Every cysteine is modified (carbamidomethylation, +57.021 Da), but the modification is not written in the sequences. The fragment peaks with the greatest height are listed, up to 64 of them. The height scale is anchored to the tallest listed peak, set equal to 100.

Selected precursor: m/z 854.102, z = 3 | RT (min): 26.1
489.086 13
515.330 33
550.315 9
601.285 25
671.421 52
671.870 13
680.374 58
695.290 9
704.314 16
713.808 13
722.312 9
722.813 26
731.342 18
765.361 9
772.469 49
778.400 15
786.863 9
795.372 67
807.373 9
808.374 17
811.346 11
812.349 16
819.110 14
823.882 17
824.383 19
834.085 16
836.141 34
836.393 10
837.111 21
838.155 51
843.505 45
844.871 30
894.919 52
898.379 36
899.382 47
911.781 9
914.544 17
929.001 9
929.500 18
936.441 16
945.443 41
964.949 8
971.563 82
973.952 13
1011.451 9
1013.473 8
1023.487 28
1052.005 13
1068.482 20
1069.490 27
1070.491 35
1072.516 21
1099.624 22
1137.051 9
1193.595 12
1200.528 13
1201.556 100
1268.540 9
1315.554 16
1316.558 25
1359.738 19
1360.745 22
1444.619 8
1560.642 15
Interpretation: VESHNHPSAIEPYQGAATGVGGIIR
P(correct): 99%
Matched intensity: 60% | From protein: Phosphoribosylformylglycinamidine synthase subunit PurL (purL, P65900) | Organism: Staphylococcus aureus | Neutral mass: 2559.284 Da
Assignments:
m/z 515.33: y5
m/z 671.42: y7
m/z 772.47: y8
m/z 843.51: y9
m/z 914.54: y10
m/z 971.56: y11
m/z 1099.62: y12
m/z 550.32: y12 2+
m/z 1359.74: y14
m/z 680.37: y14 2+
m/z 929.00: y19 2+
m/z 704.31: b6
m/z 1072.52: b10
m/z 1201.56: b11
m/z 601.29: b11 2+
m/z 731.34: b13 2+
m/z 795.37: b14 2+
m/z 823.88: b15 2+
m/z 894.92: b17 2+
m/z 945.44: b18 2+
m/z 973.95: b19 2+
m/z 1023.49: b20 2+
m/z 1052.01: b21 2+
m/z 1137.05: b23 2+
m/z 1193.60: b24 2+
m/z 786.86: b14-NH3 2+
m/z 936.44: b18-H2O 2+
m/z 964.95: b19-H2O 2+
m/z 824.38: b15 2+ isotope
m/z 929.50: y19 2+ isotope
m/z 1360.75: y14 isotope

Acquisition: Sample origin: Staphylococcus aureus. Experimental condition: strain: USA300 JE2; material: cells; medium: tryptic soy agar with 100 mM MgCl2; time: 24 h growth; extract: streptavidin enrichment of probe-labelled proteins. The digesting enzyme was trypsin. Acquisition details: instrument LTQ Orbitrap, fragmentation CID.